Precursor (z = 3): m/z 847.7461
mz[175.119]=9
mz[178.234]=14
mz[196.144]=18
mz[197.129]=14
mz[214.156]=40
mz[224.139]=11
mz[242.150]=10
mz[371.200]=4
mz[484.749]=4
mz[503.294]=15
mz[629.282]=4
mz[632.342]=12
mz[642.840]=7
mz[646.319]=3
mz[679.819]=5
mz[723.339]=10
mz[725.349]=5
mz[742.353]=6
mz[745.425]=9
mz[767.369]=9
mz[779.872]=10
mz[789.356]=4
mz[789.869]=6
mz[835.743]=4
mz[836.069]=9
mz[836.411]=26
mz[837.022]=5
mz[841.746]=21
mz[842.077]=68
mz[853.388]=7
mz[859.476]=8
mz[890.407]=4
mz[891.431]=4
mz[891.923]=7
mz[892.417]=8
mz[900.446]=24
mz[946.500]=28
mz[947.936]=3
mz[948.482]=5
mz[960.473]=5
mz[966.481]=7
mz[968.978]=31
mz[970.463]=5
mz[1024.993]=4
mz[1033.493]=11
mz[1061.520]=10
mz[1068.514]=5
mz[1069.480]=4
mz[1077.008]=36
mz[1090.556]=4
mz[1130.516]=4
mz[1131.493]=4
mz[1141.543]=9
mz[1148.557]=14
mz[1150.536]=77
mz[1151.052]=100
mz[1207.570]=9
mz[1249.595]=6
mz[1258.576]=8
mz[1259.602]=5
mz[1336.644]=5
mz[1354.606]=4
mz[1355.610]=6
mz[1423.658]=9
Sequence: unknown
Neutral mass: 2540.216 Da

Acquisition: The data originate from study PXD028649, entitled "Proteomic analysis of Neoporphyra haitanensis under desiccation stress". The analysed material came from Pyropia haitanensis. Recorded for this sample: material: thalli; treatment: hydrated (control). The digest was prepared with trypsin. For these measurements the instrument was Orbitrap Fusion Lumos and fragmentation was done by HCD.